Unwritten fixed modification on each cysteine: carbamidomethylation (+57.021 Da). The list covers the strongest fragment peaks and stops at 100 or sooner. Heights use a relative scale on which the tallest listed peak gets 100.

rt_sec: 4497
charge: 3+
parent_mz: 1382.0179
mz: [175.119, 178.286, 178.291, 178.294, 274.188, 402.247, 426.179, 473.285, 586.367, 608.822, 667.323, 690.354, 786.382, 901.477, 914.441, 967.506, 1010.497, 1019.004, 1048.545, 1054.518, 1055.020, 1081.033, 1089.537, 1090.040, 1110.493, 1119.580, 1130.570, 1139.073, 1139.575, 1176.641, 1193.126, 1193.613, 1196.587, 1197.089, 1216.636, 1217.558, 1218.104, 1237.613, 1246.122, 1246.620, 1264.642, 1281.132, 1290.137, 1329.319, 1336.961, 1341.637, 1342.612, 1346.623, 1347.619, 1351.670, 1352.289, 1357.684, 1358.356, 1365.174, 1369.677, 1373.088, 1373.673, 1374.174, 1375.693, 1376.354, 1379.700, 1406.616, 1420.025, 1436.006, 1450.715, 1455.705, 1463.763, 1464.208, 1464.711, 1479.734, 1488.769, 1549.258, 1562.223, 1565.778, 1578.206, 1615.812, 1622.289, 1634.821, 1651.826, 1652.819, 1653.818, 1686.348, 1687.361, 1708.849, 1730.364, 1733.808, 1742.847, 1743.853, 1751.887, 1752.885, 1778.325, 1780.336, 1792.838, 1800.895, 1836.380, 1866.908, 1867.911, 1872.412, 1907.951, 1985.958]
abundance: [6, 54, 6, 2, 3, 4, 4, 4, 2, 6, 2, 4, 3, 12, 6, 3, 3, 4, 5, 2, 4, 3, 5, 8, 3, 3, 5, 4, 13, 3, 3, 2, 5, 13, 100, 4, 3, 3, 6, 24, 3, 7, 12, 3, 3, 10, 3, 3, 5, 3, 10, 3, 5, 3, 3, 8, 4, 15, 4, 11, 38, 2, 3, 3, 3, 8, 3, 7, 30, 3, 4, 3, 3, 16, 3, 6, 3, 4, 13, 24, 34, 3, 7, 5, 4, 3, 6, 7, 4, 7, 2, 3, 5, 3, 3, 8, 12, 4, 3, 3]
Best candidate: EWQQLTGAPLHNLYGPTEAAVDVSWYPAFGEELAQVR with an M+1 precursor
P(correct): 90%
Formula: C190H276N48O57
Bonds covered: 21 of 36
Precursor neutral mass: 4143.032 Da (M+1 peak)
Order not shown by the fragments: E1-T6, G7-A8, P9-L13, P16-A19, G30-E32
Peaks accounted for: {"175.12": "y1+ +R", "274.19": "y2+ +V", "402.25": "y3+ +Q", "473.29": "y4+ +A", "586.37": "y5+ +L", "901.48": "y8+ +GEE", "1048.55": "y9+ +F", "1119.58": "y10+ +A", "1216.64": "y11+ +P", "608.82": "y11++", "1379.70": "y12+ +Y", "690.35": "y12++", "1565.78": "y13+ +W", "1652.82": "y14+ +S", "1751.89": "y15+ +V", "1866.91": "y16+ +D", "1019.00": "y18++ +AV", "1218.10": "y22++", "1246.62": "y23++ +G", "786.38": "b6+", "914.44": "b8+ +GA", "1488.77": "b13+", "1651.83": "b14+ +Y", "1708.85": "b15+ +G", "1089.54": "b20++", "1139.07": "b21++ +V", "1196.59": "b22++ +D", "1246.12": "b23++ +V", "1464.21": "b26++ +SWY", "1010.50": "y18-NH3++", "426.18": "b3-H2O+", "667.32": "b5-H2O+", "1081.03": "b20-NH3++", "1237.61": "b23-NH3++", "1281.13": "b24-NH3++", "1373.67": "b25-H2O++", "1374.17": "b25-NH3++", "1455.71": "b26-NH3++", "1090.04": "b20++ isotope", "1139.58": "b21++ isotope", "1197.09": "b22++ isotope", "1464.71": "b26++ isotope", "1653.82": "y14+ isotope", "1752.89": "y15+ isotope", "1867.91": "y16+ isotope"}

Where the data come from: The biological source of the sample is Escherichia coli. Experimental condition: fraction: peptide SEC fraction 5. The proteins were cleaved with trypsin. Tandem mass spectra were obtained on Orbitrap Fusion Lumos by means of HCD fragmentation.